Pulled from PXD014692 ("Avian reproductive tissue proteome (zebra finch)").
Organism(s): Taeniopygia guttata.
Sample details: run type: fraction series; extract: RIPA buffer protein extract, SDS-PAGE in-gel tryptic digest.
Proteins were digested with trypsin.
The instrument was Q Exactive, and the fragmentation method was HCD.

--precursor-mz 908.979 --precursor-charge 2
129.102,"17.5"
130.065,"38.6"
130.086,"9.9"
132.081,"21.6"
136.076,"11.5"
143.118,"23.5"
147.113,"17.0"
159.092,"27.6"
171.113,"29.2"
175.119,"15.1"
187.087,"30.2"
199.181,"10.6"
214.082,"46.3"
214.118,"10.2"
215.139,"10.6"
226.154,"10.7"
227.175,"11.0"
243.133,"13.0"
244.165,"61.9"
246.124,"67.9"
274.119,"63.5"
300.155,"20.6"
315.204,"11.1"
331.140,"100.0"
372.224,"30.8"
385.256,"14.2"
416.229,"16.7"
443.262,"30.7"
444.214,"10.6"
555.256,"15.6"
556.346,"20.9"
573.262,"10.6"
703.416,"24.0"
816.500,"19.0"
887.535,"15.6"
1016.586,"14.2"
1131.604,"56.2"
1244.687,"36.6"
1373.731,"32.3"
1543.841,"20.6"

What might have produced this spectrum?
SWGLEIDEALFLAGAPK
Estimated confidence: 0.99

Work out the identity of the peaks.
331.140 is b3 | 246.124 is a2 | 274.119 is b2 | 244.165 is y2 | 1131.604 is y11 | 1244.687 is y12 | 1373.731 is y13 | 372.224 is y4 | 443.262 is y5 | 171.113 is int GL | 159.092 is imm. W | 703.416 is y7 | 143.118 is int GL-CO | 556.346 is y6 | 300.155 is int GLE | 1543.841 is y15 | 816.500 is y8 | 129.102 is y1-H2O | 147.113 is y1 | 555.256 is b5-H2O | 887.535 is y9 | 1016.586 is y10 | 243.133 is int LE | 315.204 is y3 | 226.154 is y2-H2O | 215.139 is int LE-CO | 573.262 is b5 | 130.086 is y1-NH3

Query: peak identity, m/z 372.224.
At m/z 372.224 the ion is y4, which denotes the last 4 residues (GAPK), charge 1+.

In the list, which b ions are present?
b2, b3 and b5.

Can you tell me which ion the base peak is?
m/z 331.140 is assigned as b3, that is, the first 3 residues (SWG), charge 1+.

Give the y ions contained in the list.
y1, y2, y3, y4, y5, y6, y7, y8, y9, y10, y11, y12, y13 and y15.